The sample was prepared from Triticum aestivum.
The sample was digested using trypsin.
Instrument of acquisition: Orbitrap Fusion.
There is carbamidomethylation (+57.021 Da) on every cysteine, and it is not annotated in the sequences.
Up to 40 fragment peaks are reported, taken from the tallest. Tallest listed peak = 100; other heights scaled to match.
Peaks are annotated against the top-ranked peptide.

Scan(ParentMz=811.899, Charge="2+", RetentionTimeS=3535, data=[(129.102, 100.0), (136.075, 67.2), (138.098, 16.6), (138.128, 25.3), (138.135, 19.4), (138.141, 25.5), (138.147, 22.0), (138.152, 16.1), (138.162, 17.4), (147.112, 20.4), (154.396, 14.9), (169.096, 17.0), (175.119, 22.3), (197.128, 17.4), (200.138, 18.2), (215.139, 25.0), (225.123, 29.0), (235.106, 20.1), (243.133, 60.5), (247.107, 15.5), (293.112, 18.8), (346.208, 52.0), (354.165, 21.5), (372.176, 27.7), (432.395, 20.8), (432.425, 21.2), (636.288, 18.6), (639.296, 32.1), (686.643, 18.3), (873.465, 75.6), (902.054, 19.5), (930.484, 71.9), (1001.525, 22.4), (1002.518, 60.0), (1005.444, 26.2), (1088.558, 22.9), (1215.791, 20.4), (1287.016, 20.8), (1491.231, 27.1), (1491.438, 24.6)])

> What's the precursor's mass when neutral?
A neutral mass of 1621.783 Da follows from (m/z − 1.00728) × 2.

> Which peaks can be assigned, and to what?
147.11 -> y1 | 346.21 -> y3 | 873.47 -> y8 | 930.48 -> y9 | 1001.53 -> y10 | 1088.56 -> y11 | 243.13 -> b2 | 372.18 -> b3 | 129.10 -> y1-18 | 225.12 -> b2-18 | 354.17 -> b3-18 | 215.14 -> a2 | 293.11 -> int. EY | 136.08 -> Y immonium

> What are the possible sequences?
ELEYSAGPTTEVAQK
Match confidence: 0.99

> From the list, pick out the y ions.
y1, y3, y8, y9, y10 and y11.

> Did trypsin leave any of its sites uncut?
Missed sites: 0.

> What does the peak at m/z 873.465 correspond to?
The ion observed at m/z 873.465 is y8. It represents the last 8 residues (PTTEVAQK), charge 1+.